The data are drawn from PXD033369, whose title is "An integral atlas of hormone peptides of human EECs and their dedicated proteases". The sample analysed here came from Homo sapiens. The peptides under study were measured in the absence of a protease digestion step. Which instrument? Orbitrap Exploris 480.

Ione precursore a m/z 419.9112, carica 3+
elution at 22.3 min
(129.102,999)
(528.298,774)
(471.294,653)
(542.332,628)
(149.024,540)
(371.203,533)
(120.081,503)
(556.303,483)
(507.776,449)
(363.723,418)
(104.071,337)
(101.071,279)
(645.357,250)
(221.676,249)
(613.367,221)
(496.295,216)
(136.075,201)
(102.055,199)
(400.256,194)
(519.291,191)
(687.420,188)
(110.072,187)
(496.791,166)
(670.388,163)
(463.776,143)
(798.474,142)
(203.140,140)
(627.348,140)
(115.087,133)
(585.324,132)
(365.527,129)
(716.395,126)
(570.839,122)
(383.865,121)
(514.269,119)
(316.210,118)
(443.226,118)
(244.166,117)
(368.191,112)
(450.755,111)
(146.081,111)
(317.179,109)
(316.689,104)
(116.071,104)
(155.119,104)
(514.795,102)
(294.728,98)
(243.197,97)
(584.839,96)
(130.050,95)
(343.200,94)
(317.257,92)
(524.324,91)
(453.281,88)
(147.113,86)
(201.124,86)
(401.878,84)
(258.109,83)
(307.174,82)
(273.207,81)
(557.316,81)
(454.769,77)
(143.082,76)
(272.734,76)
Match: KSLAAAAGKQELA, near certain
Mods: none; Formula: C54H96N16O18; Theoretical neutral mass: 1256.7089 Da; Mass error: +2.3 ppm; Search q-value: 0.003; Organism: Homo sapiens; Neutral mass: 1256.712 Da; Order not shown by the fragments: K1-A4, K9-Q10
Peak assignments: imm Q = 101.071 | imm E = 102.055 | y2+ = 203.140 | int SLAA = 343.200 | b4+ = 400.256 | int GKQE = 443.226 | b5-H2O+ = 453.281 | b10-H2O++ = 454.769 | b10++ = 463.776 | b5+ = 471.294 | b11-H2O++ = 519.291 | b6-H2O+ = 524.324 | b11++ = 528.298 | b6+ = 542.332 | b12++ = 584.839 | b7+ = 613.367 | y6-H2O+ = 627.348 | y6+ = 645.357 | b8+ = 670.388 | y7+ = 716.395